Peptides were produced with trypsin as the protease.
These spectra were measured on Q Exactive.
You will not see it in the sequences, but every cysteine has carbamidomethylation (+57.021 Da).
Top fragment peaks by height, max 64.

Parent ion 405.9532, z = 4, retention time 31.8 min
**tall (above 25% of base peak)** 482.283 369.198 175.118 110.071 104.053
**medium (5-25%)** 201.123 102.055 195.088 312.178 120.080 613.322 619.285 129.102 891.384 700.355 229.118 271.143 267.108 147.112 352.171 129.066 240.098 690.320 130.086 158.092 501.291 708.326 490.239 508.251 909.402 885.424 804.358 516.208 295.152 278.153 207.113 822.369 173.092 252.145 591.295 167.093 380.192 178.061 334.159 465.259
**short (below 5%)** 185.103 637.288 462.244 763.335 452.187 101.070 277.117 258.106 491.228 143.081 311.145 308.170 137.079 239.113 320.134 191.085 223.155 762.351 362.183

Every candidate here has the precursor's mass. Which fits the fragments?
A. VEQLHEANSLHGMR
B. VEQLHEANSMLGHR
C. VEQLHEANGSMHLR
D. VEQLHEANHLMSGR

VEQLHEANSMLGHR (B). Matched ions (b and y): 5 for A, 8 for B, 4 for C and 4 for D.

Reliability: very high
Assignments: Imm-Q at 101.070, Imm-E at 102.055, Imm-M at 104.053, Imm-H at 110.071, y1-17 at 158.092, int(GH-28) at 167.093, y1 at 175.118, y3(2+) at 185.103, int(GH) at 195.088, a2 at 201.123, b2 at 229.118, int(HE-28) at 239.113, int(EQ-18) at 240.098, int(EQ) at 258.106, int(HE) at 267.108, y2-17 at 295.152, int(LGH) at 308.170, y2 at 312.178, y3-17 at 352.171, int(LHE-18) at 362.183, y3 at 369.198, int(LHE) at 380.192, int(HEAN) at 452.187, y4-17 at 465.259, y4 at 482.283, int(EQLH) at 508.251, y5 at 613.322, y6 at 700.355